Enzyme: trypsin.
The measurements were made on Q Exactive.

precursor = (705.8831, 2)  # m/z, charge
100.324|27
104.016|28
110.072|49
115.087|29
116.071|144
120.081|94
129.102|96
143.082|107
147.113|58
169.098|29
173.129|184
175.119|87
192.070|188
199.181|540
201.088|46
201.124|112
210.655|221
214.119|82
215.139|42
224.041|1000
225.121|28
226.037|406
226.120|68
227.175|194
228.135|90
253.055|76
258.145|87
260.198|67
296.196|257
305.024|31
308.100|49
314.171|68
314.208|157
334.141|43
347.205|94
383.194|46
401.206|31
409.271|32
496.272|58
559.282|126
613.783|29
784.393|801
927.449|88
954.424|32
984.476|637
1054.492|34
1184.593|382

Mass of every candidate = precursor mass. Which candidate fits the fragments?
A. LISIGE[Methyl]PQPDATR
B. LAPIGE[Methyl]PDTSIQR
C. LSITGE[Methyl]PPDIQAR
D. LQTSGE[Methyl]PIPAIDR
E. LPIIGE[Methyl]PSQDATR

A, i.e. LISIGE[Methyl]PQPDATR. Ion matches (b and y): 9 for A, 1 for B, 3 for C, 1 for D and 2 for E.

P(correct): 90%
Fragment matches:
int. IS-CO 173.129
y1+ 175.119
a2+ 199.181
int. GE[Methyl] 201.088
int. IS 201.124
int. PQ 226.120
b2+ 227.175
int. SIG 258.145
b3-H2O+ 296.196
int. IGE[Methyl] 314.171
b3+ 314.208
y3+ 347.205
int. SIGE[Methyl] 401.206
y5+ 559.282
y7+ 784.393
y8+ 927.449
y9+ 984.476
y11+ 1184.593